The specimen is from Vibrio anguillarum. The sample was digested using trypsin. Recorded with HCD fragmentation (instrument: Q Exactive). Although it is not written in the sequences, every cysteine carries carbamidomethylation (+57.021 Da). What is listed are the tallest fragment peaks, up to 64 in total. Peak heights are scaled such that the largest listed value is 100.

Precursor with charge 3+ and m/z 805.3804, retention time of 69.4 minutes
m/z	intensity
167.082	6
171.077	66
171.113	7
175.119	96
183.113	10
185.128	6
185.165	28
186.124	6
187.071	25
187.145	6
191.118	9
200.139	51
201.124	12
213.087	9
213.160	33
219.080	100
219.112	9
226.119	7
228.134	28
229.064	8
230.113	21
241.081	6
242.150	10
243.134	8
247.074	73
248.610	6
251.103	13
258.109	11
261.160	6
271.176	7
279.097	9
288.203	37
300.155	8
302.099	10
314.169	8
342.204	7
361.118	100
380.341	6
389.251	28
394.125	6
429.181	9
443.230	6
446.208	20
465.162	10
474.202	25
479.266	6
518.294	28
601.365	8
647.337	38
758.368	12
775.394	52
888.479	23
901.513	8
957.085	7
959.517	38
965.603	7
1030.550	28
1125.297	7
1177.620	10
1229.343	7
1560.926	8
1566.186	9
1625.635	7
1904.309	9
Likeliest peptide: DMNIADYDADLFAAIQEETLR
ID confidence: very high
PTMs: none
Elemental formula: C104H160N26O38S
Calculated monoisotopic mass: 2413.1108 Da
Error: +3.6 ppm
Explained intensity: 75%
Bond coverage: 13 of 20
Species: Vibrio anguillarum
Observed mass: 2413.119 Da
Stretches of unproven order: D1-M2, A5-L11
Assigned peaks: y1 175.119 | y2 288.203 | y3 389.251 | y4 518.294 | y5 647.337 | y6 775.394 | y7 888.479 | y8 959.517 | y9 1030.550 | y10 1177.620 | b2 247.074 | b3 361.118 | b4 474.202 | y2-NH3 271.176 | y3-H2O++ 186.124 | y6-NH3 758.368 | b2-H2O 229.064 | a2 219.080 | a4 446.208 | int. IA 185.128 | int. AD 187.071 | int. FA-CO 191.118 | int. NI-CO 200.139 | int. FA 219.112 | int. NI 228.134 | int. QE-CO 230.113 | int. IQ 242.150 | int. DY-CO 251.103 | int. QE 258.109 | int. LF 261.160 | int. DY 279.097 | int. IAD 300.155 | int. DAD 302.099 | int. DYD 394.125 | int. ADYD 465.162